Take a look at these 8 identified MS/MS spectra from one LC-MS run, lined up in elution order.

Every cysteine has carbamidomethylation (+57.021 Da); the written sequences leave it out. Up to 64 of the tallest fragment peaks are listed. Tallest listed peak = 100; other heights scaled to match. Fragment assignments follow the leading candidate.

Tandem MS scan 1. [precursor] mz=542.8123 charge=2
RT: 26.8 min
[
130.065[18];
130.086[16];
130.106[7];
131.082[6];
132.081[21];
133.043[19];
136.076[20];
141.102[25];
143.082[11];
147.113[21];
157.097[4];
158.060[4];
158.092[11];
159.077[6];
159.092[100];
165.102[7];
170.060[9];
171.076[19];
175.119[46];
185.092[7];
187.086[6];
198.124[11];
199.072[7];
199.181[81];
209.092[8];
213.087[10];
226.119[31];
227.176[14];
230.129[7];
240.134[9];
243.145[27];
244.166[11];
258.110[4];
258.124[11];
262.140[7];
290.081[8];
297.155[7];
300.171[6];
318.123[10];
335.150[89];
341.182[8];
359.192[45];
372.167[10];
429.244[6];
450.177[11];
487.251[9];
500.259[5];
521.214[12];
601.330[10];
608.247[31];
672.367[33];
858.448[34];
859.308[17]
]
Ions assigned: 147.113 -> y1 +K, 262.140 -> y2 +D, 359.192 -> y3 +P, 601.330 -> y5 +NK, 672.367 -> y6 +A, 858.448 -> y7 +W, 227.176 -> b2 +LL, 130.086 -> y1-NH3, 341.182 -> y3-H2O, 199.181 -> a2, 372.167 -> int(WAN), 500.259 -> int(WANK), 159.092 -> W immonium
Sequence: LLWANKPDK 99%
Precursor error: +2.2 ppm; Intensity explained: 40%

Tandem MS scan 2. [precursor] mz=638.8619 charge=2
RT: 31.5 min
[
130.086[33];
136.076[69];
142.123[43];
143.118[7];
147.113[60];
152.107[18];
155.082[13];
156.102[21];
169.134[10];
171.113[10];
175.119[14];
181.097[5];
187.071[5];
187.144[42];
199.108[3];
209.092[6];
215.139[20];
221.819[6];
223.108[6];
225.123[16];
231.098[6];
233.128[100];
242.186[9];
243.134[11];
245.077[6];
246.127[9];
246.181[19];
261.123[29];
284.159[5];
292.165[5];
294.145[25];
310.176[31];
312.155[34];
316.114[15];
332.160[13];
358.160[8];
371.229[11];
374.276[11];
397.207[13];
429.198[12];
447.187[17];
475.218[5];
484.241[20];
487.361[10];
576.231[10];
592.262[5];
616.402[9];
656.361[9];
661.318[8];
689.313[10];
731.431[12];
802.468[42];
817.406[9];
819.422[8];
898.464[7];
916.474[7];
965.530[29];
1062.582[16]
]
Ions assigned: 147.113 -> y1 +K, 246.181 -> y2 +V, 374.276 -> y3 +K, 487.361 -> y4 +L, 616.402 -> y5 +E, 731.431 -> y6 +D, 802.468 -> y7 +A, 965.530 -> y8 +Y, 1062.582 -> y9 +P, 215.139 -> b2 +LT, 661.318 -> b6, 130.086 -> y1-NH3, 187.144 -> a2, 316.114 -> int(ADE), 332.160 -> int(PYA), 358.160 -> int(DEL), 371.229 -> int(ELK), 429.198 -> int(ADEL), 447.187 -> int(PYAD), 576.231 -> int(PYADE), 689.313 -> int(PYADEL), 136.076 -> Y immonium
Sequence: LTPYADELKVK 99%
Precursor error: +1.4 ppm; Intensity explained: 47%; From protein: Apolipoprotein A-IV (APOA4, F6RZ27); Residues: 204-214

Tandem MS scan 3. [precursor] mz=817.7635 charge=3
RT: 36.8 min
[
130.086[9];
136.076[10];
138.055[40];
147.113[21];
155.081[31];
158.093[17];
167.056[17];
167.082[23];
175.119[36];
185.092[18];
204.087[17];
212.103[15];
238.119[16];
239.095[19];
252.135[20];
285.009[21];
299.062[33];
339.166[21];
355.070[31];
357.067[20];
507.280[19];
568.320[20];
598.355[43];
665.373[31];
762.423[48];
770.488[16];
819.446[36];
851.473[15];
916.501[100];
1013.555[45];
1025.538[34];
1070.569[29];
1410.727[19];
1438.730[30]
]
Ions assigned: 175.119 -> y1 +R, 568.320 -> y6, 665.373 -> y7 +P, 762.423 -> y8 +P, 819.446 -> y9 +G, 916.501 -> y10 +P, 1013.555 -> y11 +P, 507.280 -> y11 2+, 1070.569 -> y12 +G, 851.473 -> b8, 1025.538 -> b10 +SS, 1438.730 -> b15, 158.093 -> y1-NH3, 1410.727 -> a15, 155.081 -> int(GP), 167.082 -> int(SP-H2O), 185.092 -> int(SP), 212.103 -> int(PN), 252.135 -> int(GPP)
Sequence: AADRLPNLSSPSATGPPGPPPGAAPR 90%
Precursor error: +0.8 ppm; Intensity explained: 64%; From protein: Target of myb1 membrane trafficking protein (TOM1, F6SCH8); Residues: 485-510

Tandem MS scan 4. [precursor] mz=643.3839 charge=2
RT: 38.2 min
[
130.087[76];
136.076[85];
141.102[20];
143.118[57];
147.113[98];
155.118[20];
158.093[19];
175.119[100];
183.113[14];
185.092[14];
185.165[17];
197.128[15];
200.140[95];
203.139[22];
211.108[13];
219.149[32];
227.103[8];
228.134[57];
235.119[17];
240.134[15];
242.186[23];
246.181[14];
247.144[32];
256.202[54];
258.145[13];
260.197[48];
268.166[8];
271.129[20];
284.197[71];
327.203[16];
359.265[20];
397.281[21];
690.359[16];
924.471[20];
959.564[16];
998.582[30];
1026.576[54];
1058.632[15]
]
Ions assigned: 147.113 -> y1 +K, 260.197 -> y2 +L, 959.564 -> y8, 1058.632 -> y9 +V, 228.134 -> b2 +NL, 327.203 -> b3 +V, 1026.576 -> b9, 130.087 -> y1-NH3, 242.186 -> y2-H2O, 211.108 -> b2-NH3, 200.140 -> a2, 998.582 -> a9, 268.166 -> int(PVA)
Sequence: NLVFRPVAELK 90%
Precursor error: -1.7 ppm; Intensity explained: 43%; From protein: ATP-dependent 6-phosphofructokinase (PFKP, A0A5F5PZA2); Residues: 787-797

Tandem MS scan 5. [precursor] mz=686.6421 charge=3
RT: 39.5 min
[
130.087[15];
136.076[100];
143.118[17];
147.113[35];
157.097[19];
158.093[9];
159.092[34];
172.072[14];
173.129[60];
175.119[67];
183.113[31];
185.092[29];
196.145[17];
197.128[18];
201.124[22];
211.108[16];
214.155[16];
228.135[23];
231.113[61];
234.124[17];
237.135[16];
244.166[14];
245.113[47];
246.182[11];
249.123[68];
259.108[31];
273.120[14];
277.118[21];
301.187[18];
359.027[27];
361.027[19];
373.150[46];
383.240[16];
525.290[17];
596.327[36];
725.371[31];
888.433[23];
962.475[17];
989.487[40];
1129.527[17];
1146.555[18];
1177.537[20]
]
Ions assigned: 175.119 -> y1 +R, 525.290 -> y4 +NHV, 596.327 -> y5 +A, 725.371 -> y6 +E, 888.433 -> y7 +Y, 989.487 -> y8 +T, 1177.537 -> y10 +GM, 277.118 -> b2 +EF, 158.093 -> y1-NH3, 259.108 -> b2-H2O, 373.150 -> b3-H2O, 249.123 -> a2, 172.072 -> int(NG), 237.135 -> int(HV), 273.120 -> int(TNG), 136.076 -> Y immonium
Sequence: EFNFTNGAGMTYEANHVR 90%
Precursor error: -0.8 ppm; Intensity explained: 47%; From protein: Dihydrodiol dehydrogenase (DHDH, F7C081); Residues: 262-279

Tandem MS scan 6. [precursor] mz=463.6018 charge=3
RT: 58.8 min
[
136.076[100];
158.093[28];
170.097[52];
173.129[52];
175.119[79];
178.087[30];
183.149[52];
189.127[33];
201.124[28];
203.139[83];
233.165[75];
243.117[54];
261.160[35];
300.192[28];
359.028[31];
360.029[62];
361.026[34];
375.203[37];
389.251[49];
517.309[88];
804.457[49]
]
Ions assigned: 175.119 -> y1 +R, 389.251 -> y3 +TL, 517.309 -> y4 +Q, 804.457 -> y7 +SSL, 261.160 -> b2 +LF, 375.203 -> b3 +N, 158.093 -> y1-NH3, 233.165 -> a2, 173.129 -> int(LS-CO), 201.124 -> int(LS)
Sequence: LFNPLSSLQTLR 99%
Precursor error: +0.9 ppm; Intensity explained: 48%; From protein: Carboxypeptidase N subunit 2 (CPN2, A0A9L0SFU2); Residues: 231-242

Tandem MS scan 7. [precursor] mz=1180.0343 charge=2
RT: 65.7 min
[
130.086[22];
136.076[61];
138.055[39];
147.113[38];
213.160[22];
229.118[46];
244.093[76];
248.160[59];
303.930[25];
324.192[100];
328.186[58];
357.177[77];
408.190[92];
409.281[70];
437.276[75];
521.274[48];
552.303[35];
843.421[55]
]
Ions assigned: 147.113 -> y1 +K, 248.160 -> y2 +T, 408.190 -> y3 +C, 521.274 -> y4 +L, 324.192 -> b3 +(-17.03)-QIV, 437.276 -> b4 +I, 552.303 -> b5 +D, 843.421 -> b7 +QY, 130.086 -> y1-NH3, 409.281 -> a4, 213.160 -> int(IV), 229.118 -> int(ID), 244.093 -> int(DQ), 328.186 -> int(VID), 357.177 -> int(IDQ), 136.076 -> Y immonium
Sequence: (-17.03)-QIVIDQYYLDNSCDQLCTK 90%
Precursor error: +1.4 ppm; Intensity explained: 94%; From protein: Complement component C6 (C6, A0A5F5PZ48); Residues: 69-87

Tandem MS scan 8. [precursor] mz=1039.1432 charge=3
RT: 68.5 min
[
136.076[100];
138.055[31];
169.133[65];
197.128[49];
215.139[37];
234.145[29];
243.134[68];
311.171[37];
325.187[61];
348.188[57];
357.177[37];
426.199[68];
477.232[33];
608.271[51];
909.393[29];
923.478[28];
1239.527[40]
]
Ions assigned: 234.145 -> y2 +SK, 348.188 -> y3 +N, 477.232 -> y4 +E, 608.271 -> y5 +M, 909.393 -> y8 +DSV, 1239.527 -> y11 +GCL, 243.134 -> b2 +EL, 923.478 -> b8, 215.139 -> a2, 169.133 -> int(PV-CO), 197.128 -> int(PV), 311.171 -> int(NPV), 325.187 -> int(PVQ), 357.177 -> int(LEN), 426.199 -> int(PVND), 136.076 -> Y immonium
Sequence: ELLENPVQPVNDMSYFGCLDSVMENSK 90%
Precursor error: +3.0 ppm; Intensity explained: 96%; From protein: Talin 1 (TLN1, A0A9L0T6A2); Residues: 1375-1401

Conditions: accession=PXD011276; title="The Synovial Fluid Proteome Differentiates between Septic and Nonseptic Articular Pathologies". This one is from Equus caballus. Sample conditions: material: synovial fluid; health: healthy; collection: post mortem, abattoir; extract: ProteoMiner low-abundance protein enrichment, on-bead tryptic digest. For digestion, trypsin was used. Instrument | Q Exactive.